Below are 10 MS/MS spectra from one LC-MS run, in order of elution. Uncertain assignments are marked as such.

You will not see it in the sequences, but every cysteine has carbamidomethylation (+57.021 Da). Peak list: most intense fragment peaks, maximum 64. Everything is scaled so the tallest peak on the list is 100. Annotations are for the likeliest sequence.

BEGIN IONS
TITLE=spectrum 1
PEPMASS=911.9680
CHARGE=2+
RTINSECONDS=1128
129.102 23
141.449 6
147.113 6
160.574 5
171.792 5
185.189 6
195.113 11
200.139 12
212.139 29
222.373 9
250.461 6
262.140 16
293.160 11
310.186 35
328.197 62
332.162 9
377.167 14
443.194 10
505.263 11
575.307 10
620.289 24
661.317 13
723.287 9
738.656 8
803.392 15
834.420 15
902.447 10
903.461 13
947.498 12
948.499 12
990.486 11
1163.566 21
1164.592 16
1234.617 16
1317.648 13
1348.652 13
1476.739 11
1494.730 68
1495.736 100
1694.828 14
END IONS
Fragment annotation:
129.102 y1-H2O+
147.113 y1+
200.139 b2+
262.140 y2+
310.186 b3-H2O+
328.197 b3+
332.162 internal-PYA
377.167 y3+
505.263 y4+
620.289 y5+
661.317 internal-PYASEI
803.392 y14-NH3++
834.420 y7+
947.498 y8+
948.499 y8+ isotope
1234.617 y11+
1494.730 y13+
1495.736 y13+ isotope
What it could be:
* KAQPYASEITIDKDDK at M+1, 0.99
Explained intensity: 65% | Bonds covered: 10 of 15

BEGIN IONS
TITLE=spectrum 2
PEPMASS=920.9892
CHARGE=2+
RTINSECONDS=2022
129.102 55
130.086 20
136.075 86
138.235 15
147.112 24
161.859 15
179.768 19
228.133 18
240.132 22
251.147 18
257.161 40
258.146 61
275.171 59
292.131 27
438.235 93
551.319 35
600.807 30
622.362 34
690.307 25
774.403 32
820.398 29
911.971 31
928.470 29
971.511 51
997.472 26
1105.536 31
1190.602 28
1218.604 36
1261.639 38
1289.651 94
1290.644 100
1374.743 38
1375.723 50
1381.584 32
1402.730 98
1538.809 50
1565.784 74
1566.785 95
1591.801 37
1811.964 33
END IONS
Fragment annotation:
129.102 y1-H2O+
130.086 y1-NH3+
136.075 imm Y
147.112 y1+
257.161 y2-H2O+
258.146 y2-NH3+
275.171 y2+
292.131 internal-YQ
438.235 y3+
551.319 y4+
600.807 b11-H2O++
622.362 y5+
774.403 b14-H2O++
911.971 precursor-NH3++
1105.536 b10+
1218.604 b11+
1289.651 b12+
1290.644 b12+ isotope
1374.743 a13+
1402.730 b13+
1565.784 b14+
1566.785 b14+ isotope
What it could be:
* AYAEALRDNTLALYQK at M+1, 0.90
Explained intensity: 69% | Bonds covered: 6 of 15

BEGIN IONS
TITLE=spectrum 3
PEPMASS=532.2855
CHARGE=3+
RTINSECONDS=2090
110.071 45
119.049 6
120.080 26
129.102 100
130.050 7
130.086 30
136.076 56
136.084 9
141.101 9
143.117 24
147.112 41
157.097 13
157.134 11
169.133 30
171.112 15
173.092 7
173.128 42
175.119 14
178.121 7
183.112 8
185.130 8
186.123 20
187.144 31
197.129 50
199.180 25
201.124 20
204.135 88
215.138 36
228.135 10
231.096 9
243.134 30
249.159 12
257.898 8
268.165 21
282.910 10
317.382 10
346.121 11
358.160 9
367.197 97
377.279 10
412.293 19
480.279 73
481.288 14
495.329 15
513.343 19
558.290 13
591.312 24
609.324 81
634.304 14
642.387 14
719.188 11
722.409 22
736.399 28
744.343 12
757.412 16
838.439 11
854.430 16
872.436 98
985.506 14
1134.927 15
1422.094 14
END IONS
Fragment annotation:
129.102 y1-H2O+
130.086 y1-NH3+
136.076 imm Y
141.101 b3-H2O++
143.117 internal-LG-CO
147.112 y1+
171.112 internal-LG
186.123 y2-H2O+
187.144 internal-LT-CO
197.129 internal-LT-H2O
204.135 y2+
215.138 internal-LT
231.096 internal-TE
243.134 internal-LE
358.160 internal-DLE
367.197 y3+
412.293 b4+
480.279 y4+
495.329 b5-H2O+
513.343 b5+
591.312 y5-H2O+
609.324 y5+
642.387 b6+
722.409 y6+
757.412 b7+
854.430 b8-H2O+
872.436 b8+
985.506 b9+
What it could be:
* KLGLTEDDLELYGK at M+1, 0.99
Explained intensity: 68% | Bonds covered: 10 of 13

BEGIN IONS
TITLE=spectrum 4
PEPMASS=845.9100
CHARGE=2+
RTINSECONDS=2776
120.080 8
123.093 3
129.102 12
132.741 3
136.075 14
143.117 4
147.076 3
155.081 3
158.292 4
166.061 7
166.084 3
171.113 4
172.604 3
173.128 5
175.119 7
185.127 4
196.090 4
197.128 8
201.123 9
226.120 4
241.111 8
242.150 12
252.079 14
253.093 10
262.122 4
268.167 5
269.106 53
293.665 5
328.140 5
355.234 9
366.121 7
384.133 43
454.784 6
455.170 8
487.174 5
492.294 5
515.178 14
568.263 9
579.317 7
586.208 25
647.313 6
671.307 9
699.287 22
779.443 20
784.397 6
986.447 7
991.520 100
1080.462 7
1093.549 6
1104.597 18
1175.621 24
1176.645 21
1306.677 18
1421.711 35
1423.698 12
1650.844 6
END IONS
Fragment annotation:
120.080 imm F
143.117 internal-IG-CO
171.113 internal-IG
173.128 internal-SL-CO
175.119 y1+
185.127 internal-AL
201.123 internal-SL
241.111 a2+
253.093 internal-HD
269.106 b2+
366.121 b3-H2O+
384.133 b3+
455.170 internal-HDMA
492.294 y4+
515.178 b4+
579.317 y5+
586.208 b5+
699.287 b6+
779.443 y7+
991.520 y9+
1104.597 y10+
1175.621 y11+
1306.677 y12+
1421.711 y13+
What it could be:
* MHDMALPDSLSFIGR at M+1, 0.99
Explained intensity: 67% | Bonds covered: 9 of 14

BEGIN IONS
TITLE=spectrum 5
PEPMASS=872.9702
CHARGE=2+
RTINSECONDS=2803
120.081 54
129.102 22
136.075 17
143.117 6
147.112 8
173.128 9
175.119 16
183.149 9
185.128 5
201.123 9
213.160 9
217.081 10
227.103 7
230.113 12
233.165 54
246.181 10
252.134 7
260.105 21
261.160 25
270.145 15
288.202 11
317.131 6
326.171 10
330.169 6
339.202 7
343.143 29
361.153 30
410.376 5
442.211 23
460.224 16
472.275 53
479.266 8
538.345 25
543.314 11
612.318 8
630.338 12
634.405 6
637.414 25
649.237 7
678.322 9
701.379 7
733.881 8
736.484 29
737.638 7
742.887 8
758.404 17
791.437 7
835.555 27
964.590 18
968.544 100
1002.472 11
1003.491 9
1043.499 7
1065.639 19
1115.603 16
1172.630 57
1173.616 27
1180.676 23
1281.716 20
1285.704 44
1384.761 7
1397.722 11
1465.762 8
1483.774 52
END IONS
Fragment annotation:
120.081 imm F
175.119 y1+
233.165 a2+
261.160 b2+
288.202 y2+
538.345 y4+
637.414 y5+
733.881 y13-NH3++
736.484 y6+
835.555 y7+
964.590 y8+
1065.639 y9+
1180.676 y10+
1281.716 y11+
1465.762 y13-H2O+
1483.774 y13+
What it could be:
* FLSDTDTEVVVHLIR at M+1, 0.99
Explained intensity: 35% | Bonds covered: 11 of 14

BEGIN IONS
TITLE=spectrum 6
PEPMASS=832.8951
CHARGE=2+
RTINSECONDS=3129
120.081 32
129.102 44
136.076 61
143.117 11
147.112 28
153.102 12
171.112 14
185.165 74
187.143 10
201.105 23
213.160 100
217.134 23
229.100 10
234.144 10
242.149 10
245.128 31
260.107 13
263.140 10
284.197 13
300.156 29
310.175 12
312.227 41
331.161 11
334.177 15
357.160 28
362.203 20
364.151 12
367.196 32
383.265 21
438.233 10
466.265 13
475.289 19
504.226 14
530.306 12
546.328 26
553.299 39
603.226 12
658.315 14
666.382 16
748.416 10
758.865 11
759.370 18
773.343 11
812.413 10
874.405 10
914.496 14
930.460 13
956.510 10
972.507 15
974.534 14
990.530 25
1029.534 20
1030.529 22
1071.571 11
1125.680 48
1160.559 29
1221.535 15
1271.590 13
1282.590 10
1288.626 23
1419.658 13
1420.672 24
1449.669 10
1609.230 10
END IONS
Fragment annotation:
120.081 imm F
129.102 y1-H2O+
136.076 imm Y
147.112 y1+
217.134 a2+
245.128 b2+
310.175 y2+
357.160 internal-PMQ
364.151 internal-DTF
367.196 y3+
466.265 y4+
504.226 b4+
553.299 y5+
603.226 internal-PMQMD
666.382 y6+
758.865 y13++
759.370 y13++ isotope
914.496 y8+
1029.534 y9+
1030.529 y9+ isotope
1160.559 y10+
1271.590 y11-NH3+
1288.626 y11+
1419.658 y12+
1420.672 y12+ isotope
What it could be:
* FPMQMDTFISVGYK at M+1, 0.99
Explained intensity: 44% | Bonds covered: 12 of 13

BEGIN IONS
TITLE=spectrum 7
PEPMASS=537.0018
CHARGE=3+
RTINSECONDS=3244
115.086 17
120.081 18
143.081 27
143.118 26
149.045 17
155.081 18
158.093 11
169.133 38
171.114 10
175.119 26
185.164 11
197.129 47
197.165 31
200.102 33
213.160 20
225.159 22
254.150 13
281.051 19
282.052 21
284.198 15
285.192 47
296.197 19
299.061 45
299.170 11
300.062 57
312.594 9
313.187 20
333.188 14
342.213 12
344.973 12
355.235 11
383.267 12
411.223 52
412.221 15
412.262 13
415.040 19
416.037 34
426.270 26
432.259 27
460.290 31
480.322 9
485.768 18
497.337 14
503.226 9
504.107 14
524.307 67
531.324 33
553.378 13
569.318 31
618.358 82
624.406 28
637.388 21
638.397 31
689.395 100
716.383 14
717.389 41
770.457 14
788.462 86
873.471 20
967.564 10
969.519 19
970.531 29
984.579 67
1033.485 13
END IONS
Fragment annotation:
115.086 a2+
143.081 b2+
158.093 y1-NH3+
175.119 y1+
200.102 b3+
284.198 internal-GIL
285.192 a4+
296.197 internal-VVP
313.187 b4+
342.213 y3-NH3+
355.235 internal-AGIL
383.267 internal-GILV
426.270 b5+
460.290 y4+
531.324 y5+
618.358 y6+
624.406 b7+
689.395 y7+
770.457 y8-H2O+
788.462 y8+
967.564 y10-NH3+
984.579 y10+
What it could be:
* AAGILVVPVVASATLAR at M+1, 0.99
Explained intensity: 42% | Bonds covered: 11 of 16

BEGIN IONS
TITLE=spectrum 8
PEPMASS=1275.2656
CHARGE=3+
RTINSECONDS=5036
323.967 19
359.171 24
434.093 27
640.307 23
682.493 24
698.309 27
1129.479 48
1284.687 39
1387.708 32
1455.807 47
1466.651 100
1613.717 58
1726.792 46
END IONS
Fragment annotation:
359.171 internal-PFN
1129.479 b10+
1466.651 y12+
1613.717 y13+
1726.792 y14+
What it could be:
* EVHPSYTGEEPFNYFLSVIFPDNELSIMDYNR at M+1, 0.55

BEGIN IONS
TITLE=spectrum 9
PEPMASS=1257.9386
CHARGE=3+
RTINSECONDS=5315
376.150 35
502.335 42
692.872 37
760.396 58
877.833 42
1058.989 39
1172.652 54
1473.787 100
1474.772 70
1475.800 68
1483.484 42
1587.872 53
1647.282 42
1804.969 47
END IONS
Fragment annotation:
502.335 y4+
1172.652 y10+
1473.787 y13+
1804.969 y16+
What it could be:
* EMGEFAEAHQSEYEDVLAFLSDVLEQGKDTLLR at M+2, 0.60

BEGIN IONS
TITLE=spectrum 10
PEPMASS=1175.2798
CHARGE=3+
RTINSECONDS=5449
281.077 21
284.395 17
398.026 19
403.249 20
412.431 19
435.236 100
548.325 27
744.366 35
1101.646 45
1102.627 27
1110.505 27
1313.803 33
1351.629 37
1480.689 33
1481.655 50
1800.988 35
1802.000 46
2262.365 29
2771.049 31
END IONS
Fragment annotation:
403.249 b3+
435.236 y3+
548.325 y4+
744.366 b6+
1101.646 y9+
1313.803 y11+
1351.629 b11+
1480.689 b12+
1800.988 y16+
1802.000 y16+ isotope
What it could be:
* FVRPEDSYDELEKLTADAEVILQQLAIPYR at M+2, 0.90
Explained intensity: 63% | Bonds covered: 9 of 29

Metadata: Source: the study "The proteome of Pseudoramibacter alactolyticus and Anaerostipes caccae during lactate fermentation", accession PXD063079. Species listed for the study: Anaerostipes caccae and Pseudoramibacter alactolyticus. The sample: material: cells; time: mid-exponential phase. Enzyme: trypsin. Acquisition details: instrument Q Exactive, fragmentation HCD.